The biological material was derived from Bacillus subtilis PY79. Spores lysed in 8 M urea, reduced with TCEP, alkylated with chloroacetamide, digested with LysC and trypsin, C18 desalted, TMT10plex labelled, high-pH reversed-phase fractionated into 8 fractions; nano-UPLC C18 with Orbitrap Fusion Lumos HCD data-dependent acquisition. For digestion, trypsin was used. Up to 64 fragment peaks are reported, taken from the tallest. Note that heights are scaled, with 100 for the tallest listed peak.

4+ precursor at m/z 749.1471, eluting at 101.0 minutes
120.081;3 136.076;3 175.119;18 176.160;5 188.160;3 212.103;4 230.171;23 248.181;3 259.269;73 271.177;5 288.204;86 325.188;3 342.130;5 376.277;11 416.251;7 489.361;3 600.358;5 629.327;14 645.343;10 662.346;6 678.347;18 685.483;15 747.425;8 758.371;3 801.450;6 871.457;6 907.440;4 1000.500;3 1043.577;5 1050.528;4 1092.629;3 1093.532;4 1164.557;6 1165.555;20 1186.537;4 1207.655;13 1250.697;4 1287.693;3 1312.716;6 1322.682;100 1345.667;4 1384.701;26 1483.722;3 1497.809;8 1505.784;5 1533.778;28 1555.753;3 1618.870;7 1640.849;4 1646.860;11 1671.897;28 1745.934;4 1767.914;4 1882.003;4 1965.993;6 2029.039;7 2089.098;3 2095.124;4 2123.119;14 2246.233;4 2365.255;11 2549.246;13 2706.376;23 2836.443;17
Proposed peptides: no peptide assigned